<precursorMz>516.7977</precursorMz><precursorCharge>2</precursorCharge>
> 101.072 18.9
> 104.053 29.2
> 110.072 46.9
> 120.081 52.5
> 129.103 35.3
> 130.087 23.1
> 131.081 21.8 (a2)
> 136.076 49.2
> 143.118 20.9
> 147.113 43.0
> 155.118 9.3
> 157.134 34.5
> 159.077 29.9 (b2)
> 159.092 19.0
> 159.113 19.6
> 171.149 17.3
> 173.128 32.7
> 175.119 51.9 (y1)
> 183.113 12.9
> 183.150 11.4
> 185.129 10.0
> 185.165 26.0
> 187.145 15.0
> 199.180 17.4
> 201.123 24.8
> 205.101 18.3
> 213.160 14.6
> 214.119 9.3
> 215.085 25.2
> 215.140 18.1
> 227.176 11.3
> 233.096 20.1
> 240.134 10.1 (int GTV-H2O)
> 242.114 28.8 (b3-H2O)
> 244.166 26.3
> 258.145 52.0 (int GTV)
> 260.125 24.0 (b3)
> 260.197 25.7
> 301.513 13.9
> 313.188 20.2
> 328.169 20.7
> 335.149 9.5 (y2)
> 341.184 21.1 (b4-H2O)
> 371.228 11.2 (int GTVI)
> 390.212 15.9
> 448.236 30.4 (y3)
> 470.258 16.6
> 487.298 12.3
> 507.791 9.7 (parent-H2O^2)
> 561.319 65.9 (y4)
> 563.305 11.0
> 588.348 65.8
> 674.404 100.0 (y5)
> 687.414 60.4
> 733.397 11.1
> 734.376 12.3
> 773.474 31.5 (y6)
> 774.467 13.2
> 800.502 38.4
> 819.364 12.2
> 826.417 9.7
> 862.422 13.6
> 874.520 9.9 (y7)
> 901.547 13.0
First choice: TGTVIILC[Carbamidomethyl]R (confidence 99%)
Precursor mass error: +1.1 ppm
Explained intensity: 32%
Bond coverage: 7 of 8
Observed mass: 1031.581 Da
Residues whose order the peaks leave open: T1-G2

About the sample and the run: Recorded for this sample: organism: Gallus gallus; fraction: high-pH fraction 7. Enzyme: trypsin. The mass spectrometer used was Q Exactive, with HCD as the fragmentation method.